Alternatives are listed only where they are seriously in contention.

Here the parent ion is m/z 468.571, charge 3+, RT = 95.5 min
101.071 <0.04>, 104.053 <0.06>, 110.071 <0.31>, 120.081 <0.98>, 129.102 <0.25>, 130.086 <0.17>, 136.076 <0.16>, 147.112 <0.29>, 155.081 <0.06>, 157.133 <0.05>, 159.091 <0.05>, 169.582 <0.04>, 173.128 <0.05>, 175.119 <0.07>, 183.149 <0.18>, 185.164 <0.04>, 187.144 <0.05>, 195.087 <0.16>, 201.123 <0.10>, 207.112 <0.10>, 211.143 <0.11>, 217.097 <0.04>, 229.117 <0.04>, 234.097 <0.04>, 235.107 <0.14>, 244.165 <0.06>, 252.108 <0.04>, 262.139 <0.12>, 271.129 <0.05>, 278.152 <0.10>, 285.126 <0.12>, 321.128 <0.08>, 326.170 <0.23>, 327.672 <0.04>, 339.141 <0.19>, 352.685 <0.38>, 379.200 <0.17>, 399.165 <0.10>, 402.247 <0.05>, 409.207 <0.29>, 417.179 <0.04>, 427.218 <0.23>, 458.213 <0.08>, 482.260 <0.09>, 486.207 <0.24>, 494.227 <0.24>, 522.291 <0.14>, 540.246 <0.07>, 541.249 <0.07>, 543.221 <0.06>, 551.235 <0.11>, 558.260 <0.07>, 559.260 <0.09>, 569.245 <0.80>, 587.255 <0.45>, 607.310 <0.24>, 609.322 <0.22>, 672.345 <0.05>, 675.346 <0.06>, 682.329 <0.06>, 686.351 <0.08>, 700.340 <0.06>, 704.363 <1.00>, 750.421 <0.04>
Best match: HGGSFTLPLDTMK (confidence 99%)
Mods: none; Elemental formula: C62H98N16O19S; Monoisotopic mass: 1402.6915 Da; Matched intensity: 78%; Bond coverage: 11 of 12; Protein match: Microtubule-associated protein 2 (Map2, P20357); Protein positions: 316-328; Residues whose order the peaks leave open: H1-G2
Interpreted peaks: 104.053 = Imm-M, 110.071 = Imm-H, 120.081 = Imm-F, 129.102 = y1-H2O+, 130.086 = y1-NH3+, 147.112 = y1+, 183.149 = int LP-CO, 195.087 = b2+, 201.123 = int LD-CO, 207.112 = int SF-CO, 211.143 = int LP, 217.097 = int SF-H2O, 229.117 = int LD, 234.097 = b3-H2O+, 235.107 = int SF, 252.108 = b3+, 278.152 = y2+, 285.126 = b6-H2O++, 321.128 = b4-H2O+, 326.170 = int PLD, 339.141 = b4+, 352.685 = y6++, 379.200 = y3+, 427.218 = int PLDT, 458.213 = a5+, 486.207 = b5+, 494.227 = y4+, 558.260 = int PLDTM, 559.260 = a6+, 569.245 = b6-H2O+, 587.255 = b6+, 607.310 = y5+, 672.345 = a7+, 682.329 = b7-H2O+, 686.351 = y6-H2O+, 700.340 = b7+, 704.363 = y6+

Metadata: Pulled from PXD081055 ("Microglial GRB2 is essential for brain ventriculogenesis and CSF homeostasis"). Species: Mus musculus. The peptides come from proteins digested with trypsin. The instrument was Q Exactive Plus, and the fragmentation method was HCD.